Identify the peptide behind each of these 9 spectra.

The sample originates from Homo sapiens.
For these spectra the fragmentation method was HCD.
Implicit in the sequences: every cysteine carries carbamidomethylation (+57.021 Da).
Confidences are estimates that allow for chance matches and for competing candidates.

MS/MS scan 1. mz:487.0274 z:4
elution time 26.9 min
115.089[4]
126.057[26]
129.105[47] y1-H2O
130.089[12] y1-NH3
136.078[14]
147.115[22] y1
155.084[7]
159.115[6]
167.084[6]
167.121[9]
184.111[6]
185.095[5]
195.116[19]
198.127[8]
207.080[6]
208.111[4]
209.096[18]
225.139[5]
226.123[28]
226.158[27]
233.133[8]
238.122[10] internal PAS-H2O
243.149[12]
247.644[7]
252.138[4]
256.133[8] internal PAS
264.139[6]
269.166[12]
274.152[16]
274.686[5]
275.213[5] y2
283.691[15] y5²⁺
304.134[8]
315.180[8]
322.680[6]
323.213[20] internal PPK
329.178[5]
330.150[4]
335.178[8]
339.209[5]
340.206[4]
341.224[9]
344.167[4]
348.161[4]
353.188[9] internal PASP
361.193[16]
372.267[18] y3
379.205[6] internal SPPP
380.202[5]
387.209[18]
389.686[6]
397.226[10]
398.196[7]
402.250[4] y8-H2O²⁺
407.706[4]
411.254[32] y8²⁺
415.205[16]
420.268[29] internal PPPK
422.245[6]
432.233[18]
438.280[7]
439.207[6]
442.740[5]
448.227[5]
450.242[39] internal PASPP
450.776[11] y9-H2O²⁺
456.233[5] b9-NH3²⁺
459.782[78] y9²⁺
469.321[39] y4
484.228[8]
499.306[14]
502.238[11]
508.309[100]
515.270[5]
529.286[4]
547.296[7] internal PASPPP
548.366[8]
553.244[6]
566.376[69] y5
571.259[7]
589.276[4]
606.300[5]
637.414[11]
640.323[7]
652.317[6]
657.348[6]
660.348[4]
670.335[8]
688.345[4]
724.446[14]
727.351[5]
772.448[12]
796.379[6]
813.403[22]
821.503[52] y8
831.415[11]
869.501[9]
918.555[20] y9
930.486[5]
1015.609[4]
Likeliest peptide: (ac)-ETTGAGQKIVPASPPPPKK
Chance of being right: 90%
Lower-ranked matches: -

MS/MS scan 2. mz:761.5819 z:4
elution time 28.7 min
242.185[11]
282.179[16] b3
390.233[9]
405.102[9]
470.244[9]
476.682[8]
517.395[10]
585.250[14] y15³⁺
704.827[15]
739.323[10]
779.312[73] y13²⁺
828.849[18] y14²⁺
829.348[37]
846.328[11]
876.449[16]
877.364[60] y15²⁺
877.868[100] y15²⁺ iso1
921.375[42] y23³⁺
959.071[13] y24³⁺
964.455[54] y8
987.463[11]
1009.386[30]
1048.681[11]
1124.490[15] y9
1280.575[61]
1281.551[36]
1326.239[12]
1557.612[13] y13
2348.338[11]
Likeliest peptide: PALPSCKEDEYPVGSECCPKCSPGYR
Chance of being right: 90%
Lower-ranked matches: -

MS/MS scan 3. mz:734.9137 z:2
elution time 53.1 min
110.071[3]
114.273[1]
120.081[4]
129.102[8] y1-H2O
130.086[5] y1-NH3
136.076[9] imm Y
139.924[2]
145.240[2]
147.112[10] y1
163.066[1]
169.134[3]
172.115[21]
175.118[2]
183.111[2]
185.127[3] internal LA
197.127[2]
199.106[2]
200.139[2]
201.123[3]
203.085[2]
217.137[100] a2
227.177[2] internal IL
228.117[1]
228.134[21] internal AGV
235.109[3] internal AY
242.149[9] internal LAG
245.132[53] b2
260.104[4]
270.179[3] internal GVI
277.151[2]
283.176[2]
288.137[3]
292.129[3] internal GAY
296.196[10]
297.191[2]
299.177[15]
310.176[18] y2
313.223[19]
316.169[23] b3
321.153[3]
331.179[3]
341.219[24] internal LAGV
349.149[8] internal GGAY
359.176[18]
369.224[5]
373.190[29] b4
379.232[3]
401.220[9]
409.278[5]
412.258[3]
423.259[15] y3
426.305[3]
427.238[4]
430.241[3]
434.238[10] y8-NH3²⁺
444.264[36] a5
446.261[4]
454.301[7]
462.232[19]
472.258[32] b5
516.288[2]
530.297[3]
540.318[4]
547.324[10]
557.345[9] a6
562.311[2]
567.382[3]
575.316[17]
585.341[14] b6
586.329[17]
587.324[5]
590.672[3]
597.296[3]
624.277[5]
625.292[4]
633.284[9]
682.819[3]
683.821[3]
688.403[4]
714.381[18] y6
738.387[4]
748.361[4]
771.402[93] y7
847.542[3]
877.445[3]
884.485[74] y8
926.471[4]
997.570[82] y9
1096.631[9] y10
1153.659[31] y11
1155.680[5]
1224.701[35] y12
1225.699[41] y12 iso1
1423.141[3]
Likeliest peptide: MLAGVILGGAYLYK
Chance of being right: 99%
Lower-ranked matches: -

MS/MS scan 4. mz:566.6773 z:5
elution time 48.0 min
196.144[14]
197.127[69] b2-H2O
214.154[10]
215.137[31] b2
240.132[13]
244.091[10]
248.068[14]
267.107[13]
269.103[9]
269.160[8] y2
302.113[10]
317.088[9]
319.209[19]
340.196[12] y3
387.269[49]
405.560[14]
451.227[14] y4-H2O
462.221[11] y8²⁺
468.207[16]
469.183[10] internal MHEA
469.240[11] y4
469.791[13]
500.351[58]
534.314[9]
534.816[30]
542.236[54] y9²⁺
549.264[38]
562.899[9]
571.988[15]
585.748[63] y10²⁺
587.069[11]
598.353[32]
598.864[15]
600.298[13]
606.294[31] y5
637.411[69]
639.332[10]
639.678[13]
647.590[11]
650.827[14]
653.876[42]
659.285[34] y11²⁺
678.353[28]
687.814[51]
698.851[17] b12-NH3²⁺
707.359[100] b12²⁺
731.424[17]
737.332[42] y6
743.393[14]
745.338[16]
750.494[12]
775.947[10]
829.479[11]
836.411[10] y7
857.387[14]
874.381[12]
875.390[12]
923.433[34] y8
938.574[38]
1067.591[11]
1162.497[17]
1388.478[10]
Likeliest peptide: LTVDKSRWQQGNVFSCSVMHEALH
Chance of being right: 99%
Lower-ranked matches: -

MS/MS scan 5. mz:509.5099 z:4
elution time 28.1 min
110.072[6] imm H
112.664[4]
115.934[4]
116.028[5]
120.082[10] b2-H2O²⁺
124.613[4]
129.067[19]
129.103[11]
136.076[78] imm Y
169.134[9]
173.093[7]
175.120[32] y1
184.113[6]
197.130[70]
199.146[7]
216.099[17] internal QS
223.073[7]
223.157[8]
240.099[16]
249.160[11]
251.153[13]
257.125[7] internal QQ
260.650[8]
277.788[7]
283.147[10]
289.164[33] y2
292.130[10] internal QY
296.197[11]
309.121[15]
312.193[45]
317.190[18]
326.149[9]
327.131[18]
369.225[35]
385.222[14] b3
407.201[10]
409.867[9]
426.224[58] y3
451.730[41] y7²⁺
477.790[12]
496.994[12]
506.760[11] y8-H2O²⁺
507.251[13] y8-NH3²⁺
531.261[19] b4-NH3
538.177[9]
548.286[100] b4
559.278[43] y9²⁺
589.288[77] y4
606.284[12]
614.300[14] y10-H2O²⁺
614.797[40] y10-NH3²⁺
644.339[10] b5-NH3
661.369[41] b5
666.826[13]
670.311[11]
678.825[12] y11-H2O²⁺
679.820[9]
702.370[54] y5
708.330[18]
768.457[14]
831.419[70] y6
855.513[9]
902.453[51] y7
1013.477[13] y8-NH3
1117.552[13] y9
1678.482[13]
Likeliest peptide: KQQYIEQSQAEIYHNR
Chance of being right: 99%
Lower-ranked matches: -

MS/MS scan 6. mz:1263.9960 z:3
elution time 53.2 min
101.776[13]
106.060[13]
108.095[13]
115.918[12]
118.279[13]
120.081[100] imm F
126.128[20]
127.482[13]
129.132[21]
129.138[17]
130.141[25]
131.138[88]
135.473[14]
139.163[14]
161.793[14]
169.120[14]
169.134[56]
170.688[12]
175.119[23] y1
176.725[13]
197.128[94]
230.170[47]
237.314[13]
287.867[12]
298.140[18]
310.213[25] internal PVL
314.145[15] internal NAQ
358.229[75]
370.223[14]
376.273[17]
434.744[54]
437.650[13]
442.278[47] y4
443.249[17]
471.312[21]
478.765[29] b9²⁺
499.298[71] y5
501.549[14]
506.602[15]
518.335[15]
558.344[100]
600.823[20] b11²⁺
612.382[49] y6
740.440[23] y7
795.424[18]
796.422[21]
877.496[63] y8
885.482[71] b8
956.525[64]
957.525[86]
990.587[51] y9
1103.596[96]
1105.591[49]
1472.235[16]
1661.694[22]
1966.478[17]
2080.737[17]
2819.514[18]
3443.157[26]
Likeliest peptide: TKQLSPTEAFPVLVGDMDNSGSLNAQVIHQLGPGLR
Chance of being right: 90%
Lower-ranked matches: -

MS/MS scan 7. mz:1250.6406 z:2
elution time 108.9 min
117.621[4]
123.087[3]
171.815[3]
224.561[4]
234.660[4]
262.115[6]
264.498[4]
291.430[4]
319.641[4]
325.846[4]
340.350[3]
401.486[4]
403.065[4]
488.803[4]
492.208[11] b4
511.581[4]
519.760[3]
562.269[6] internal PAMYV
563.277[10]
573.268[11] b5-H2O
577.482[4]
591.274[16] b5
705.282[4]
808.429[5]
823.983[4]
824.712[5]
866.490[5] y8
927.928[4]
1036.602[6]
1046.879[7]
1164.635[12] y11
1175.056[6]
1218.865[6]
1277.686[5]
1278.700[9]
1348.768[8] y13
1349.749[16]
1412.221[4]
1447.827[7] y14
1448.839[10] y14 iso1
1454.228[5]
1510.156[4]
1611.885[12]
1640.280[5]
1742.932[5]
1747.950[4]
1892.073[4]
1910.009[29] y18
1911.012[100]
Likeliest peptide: ETFNVPAMYVAIQAVLSLYASGR
Chance of being right: 90%
Lower-ranked matches: -

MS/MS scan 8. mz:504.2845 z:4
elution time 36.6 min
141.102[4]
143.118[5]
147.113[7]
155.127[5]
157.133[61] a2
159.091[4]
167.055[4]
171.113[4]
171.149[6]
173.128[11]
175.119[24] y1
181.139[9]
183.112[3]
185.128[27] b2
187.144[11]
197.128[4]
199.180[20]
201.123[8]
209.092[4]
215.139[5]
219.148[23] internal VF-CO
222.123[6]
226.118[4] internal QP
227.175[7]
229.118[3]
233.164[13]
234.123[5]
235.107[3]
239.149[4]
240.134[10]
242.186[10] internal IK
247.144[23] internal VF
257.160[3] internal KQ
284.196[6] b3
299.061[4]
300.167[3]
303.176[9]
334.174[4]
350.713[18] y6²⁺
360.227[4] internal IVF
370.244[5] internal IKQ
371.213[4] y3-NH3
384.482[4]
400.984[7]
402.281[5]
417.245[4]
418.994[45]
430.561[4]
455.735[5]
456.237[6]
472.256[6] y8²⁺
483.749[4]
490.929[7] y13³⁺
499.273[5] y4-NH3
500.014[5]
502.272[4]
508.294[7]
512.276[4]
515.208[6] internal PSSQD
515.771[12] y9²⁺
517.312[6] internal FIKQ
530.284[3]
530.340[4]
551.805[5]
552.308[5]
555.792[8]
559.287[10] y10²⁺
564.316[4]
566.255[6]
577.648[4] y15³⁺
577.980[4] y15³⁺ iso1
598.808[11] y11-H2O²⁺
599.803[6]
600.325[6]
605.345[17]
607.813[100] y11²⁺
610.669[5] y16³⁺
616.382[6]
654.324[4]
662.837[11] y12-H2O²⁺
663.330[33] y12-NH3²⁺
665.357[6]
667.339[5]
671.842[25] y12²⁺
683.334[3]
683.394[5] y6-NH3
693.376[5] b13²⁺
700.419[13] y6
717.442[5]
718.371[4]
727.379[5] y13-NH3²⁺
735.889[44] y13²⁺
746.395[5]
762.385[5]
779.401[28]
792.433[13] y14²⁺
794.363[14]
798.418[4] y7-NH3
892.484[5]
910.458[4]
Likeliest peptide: AIVFIKQPSSQDALQGRR
Chance of being right: 99%
Lower-ranked matches: -

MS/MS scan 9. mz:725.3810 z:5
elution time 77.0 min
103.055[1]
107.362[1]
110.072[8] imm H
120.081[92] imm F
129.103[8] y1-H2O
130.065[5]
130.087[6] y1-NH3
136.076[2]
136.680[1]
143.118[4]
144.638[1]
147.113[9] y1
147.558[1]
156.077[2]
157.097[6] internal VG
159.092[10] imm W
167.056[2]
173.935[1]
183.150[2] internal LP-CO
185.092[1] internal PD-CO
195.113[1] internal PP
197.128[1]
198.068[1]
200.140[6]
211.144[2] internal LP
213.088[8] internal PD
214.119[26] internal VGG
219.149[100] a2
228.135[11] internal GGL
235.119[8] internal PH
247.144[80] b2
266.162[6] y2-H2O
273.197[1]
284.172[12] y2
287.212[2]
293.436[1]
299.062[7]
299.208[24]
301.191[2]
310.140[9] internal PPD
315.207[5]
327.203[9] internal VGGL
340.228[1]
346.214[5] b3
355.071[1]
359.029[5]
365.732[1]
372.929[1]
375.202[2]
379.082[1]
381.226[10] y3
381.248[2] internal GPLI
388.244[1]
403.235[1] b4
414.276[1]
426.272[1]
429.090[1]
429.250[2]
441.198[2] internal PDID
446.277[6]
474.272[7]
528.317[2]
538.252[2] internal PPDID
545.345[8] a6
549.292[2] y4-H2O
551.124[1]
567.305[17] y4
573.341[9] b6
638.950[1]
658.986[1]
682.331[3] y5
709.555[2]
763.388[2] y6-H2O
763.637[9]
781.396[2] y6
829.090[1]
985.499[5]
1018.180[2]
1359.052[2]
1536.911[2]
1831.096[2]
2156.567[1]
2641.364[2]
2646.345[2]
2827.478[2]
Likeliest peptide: VFVGGLPPDIDEDEITASFRRFGPLIVDWPHK
Chance of being right: 90%
Lower-ranked matches: -